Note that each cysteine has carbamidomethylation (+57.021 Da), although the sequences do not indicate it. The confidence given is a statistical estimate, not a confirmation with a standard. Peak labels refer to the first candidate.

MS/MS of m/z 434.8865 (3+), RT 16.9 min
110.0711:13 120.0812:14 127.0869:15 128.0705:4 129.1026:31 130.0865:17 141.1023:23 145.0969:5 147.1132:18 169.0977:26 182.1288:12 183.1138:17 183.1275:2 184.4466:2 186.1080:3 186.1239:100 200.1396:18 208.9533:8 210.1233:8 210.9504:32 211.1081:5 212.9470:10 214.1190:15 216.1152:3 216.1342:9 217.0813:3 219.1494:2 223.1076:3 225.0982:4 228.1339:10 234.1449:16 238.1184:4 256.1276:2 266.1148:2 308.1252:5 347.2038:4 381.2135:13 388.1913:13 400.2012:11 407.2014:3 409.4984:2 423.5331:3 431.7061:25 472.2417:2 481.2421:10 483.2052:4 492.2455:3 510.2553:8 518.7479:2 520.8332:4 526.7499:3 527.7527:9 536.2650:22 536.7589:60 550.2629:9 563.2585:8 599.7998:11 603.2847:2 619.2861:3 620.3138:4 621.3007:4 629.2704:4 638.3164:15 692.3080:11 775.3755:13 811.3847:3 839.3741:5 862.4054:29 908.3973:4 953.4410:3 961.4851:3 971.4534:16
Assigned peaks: 147.1132: y1 +K, 234.1449: y2 +S, 381.2135: y3 +F, 510.2553: y4 +E, 638.3164: y5 +Q, 775.3755: y6 +H, 388.1913: y6 2+, 862.4054: y7 +S, 431.7061: y7 2+, 481.2421: y8 2+ +V, 214.1190: b2 +NV, 129.1026: y1-H2O, 130.0865: y1-NH3, 216.1342: y2-H2O, 492.2455: y4-H2O, 536.2650: y9-H2O 2+, 536.7589: y9-NH3 2+, 526.7499: b9-NH3 2+, 186.1239: a2, 200.1396: internal VQ-CO, 225.0982: internal SH, 228.1339: internal VQ, 110.0711: immonium H, 120.0812: immonium F
Peptide: NVQVSHQEFSK (high, 99%)
Chemical formula: C56H87N17O19 | Calculated mass: 1301.6364 Da | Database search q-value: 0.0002 | Taxon: Canis lupus | Stretches of unproven order: N1-V2

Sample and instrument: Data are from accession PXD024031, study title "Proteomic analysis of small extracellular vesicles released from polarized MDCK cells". The material is from Canis lupus familiaris. Conditions of this sample: strain: MDCK; material: small extracellular vesicles (100,000 g pellet) from conditioned medium; medium: culture medium without fetal bovine serum. The peptides come from proteins digested with trypsin. Mass spectrometer: Q Exactive.